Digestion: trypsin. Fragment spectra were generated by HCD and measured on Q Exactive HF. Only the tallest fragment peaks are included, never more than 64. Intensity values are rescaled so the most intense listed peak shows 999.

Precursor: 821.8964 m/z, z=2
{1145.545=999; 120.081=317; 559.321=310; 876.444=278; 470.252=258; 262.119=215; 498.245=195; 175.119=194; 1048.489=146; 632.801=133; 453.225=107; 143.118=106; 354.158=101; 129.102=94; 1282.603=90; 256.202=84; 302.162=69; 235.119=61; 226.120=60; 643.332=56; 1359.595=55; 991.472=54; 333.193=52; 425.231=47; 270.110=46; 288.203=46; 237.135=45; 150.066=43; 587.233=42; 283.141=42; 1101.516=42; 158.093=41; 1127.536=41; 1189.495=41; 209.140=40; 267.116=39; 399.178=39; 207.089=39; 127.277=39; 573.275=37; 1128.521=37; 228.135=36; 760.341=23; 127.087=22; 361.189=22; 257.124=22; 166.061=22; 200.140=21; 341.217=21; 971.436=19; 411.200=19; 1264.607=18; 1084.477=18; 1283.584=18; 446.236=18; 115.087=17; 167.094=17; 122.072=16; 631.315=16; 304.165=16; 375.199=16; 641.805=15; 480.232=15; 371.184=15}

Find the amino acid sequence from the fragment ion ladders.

With a charge of 2+, the precursor at m/z 821.8964 amounts to 1641.778 Da as a neutral molecule.

The y ladder begins at 19.018 (water plus a proton) and is read from the C-terminus:
y1 175.119: +156.101 = R
y2 304.165: +129.046 = E
y3 375.199: +71.034 = A
y4 446.236: +71.037 = A
y5 559.321: +113.085 = L/I
y? 876.444: +317.123 = possibly M + W (order not shown)
y? 991.472: +115.028 = D
y? 1048.489: +57.017 = G
y? 1145.545: +97.056 = P
y? 1282.603: +137.058 = H
From the last y ion to the whole peptide (MH+): 360.18 = an unread stretch

From the N-terminus, the b series, with one proton (1.007) as its origin:
b? 262.119: +261.112 = possibly F + N (order not shown)
b? 361.189: +99.070 = V
b? 498.245: +137.056 = H
b? 1084.477: +586.232 = an unread stretch

Reading, N- to C-terminus: <gap 261.112>VHPGD<gap 317.123>LAAER (unresolved stretches are given as masses). Any L could be I.

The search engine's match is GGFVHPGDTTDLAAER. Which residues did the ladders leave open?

- GGF: calculated 261.111, observed 261.112
- TTD: calculated 317.122, observed 317.123
Peptide mass: 1641.775 Da (calculated).

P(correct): 0.99
Assignments:
- 175.119: y(1)
- 304.165: y(2)
- 375.199: y(3)
- 446.236: y(4)
- 559.321: y(5)
- 876.444: y(8)
- 991.472: y(9)
- 1048.489: y(10)
- 1145.545: y(11)
- 573.275: y(11) 2+
- 1282.603: y(12)
- 641.805: y(12) 2+
- 262.119: b(3)
- 361.189: b(4)
- 498.245: b(5)
- 1084.477: b(11)
- 158.093: y(1)-NH3
- 1127.536: y(11)-H2O
- 1128.521: y(11)-NH3
- 632.801: y(12)-H2O 2+
- 480.232: b(5)-H2O
- 333.193: a(4)
- 470.252: a(5)
- 209.140: internal-VH-CO
- 235.119: internal-HP
- 237.135: internal-VH
- 270.110: internal-PGD
- 587.233: internal-PGDTTD
- 120.081: immonium F